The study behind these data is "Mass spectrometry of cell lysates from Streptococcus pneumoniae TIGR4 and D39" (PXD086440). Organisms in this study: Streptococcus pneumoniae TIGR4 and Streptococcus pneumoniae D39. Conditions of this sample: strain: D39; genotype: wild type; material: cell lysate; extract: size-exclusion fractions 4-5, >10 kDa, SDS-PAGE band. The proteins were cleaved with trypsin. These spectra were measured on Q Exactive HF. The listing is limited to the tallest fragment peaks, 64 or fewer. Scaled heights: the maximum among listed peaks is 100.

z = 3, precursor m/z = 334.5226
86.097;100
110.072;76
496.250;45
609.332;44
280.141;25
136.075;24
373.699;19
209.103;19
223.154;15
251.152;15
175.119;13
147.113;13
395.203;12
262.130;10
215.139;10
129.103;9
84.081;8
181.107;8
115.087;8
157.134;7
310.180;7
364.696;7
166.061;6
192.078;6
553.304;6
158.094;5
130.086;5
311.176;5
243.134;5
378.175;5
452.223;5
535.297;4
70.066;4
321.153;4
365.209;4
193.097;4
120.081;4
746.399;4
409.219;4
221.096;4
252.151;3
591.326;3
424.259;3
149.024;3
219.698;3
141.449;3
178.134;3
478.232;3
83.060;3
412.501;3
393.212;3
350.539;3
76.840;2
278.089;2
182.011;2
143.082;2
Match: LAAHLTGYR - confident
Molecular formula: C45H72N14O12
Explained intensity: 76%
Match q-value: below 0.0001
Source protein: Transcription termination/antitermination protein NusA (nusA, A0A0H2ZL13)
Protein positions: 341-349
Observed mass: 1000.546 Da
Order not fixed by the main ion series: L1-A2, G7-Y8
What each peak is: 86.097 = imm L/I; 110.072 = imm H; 496.250 = y4; 609.332 = y5; 280.141 = int AAH; 136.075 = imm Y; 373.699 = y6++; 209.103 = int AH; 223.154 = int HL-CO; 251.152 = int HL; 175.119 = y1; 395.203 = y3; 215.139 = int LT; 181.107 = int AH-CO; 115.087 = int AA-CO; 157.134 = a2; 364.696 = y6-H2O++; 158.094 = y1-NH3; 378.175 = y3-NH3; 321.153 = y2-NH3; 746.399 = y6; 409.219 = y7++; 591.326 = y5-H2O; 143.082 = int AA